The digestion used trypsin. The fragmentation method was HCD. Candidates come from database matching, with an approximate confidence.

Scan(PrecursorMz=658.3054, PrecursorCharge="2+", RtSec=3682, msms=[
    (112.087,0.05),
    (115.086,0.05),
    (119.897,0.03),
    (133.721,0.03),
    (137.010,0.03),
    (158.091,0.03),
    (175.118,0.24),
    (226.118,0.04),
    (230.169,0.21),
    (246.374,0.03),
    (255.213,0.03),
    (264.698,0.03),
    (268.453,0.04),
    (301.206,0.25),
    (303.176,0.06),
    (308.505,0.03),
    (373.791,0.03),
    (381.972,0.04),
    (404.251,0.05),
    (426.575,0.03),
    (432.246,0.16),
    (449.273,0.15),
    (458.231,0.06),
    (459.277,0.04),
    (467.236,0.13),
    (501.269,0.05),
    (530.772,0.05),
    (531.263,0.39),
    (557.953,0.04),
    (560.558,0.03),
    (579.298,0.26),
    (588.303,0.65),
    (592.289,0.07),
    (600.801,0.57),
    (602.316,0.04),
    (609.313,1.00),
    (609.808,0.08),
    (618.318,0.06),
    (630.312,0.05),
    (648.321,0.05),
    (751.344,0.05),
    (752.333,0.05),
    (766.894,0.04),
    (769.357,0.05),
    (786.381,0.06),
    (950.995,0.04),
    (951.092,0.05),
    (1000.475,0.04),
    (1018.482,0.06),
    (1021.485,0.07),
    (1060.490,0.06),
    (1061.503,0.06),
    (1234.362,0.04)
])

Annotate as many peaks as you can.
ion	m/z
y1 +R	175.12
y2 +Q	303.18
y3 +R	459.28
b1 +(tmt)-A	301.21
b2 +M	432.25
y1-NH3	158.09
y6-H3PO4	786.38
b3-H3PO4	501.27
b4-H3PO4	630.31
b6-H3PO4++	458.23
a2	404.25
prec-H3PO4++	609.31
R-NH3 immonium	112.09
whole tag	230.17

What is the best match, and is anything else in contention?
(tmt)-AMS(ph)EERQR
P(correct): 99%

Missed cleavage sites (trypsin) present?
The count is 1, after R6.

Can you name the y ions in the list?
y1, y2 and y3.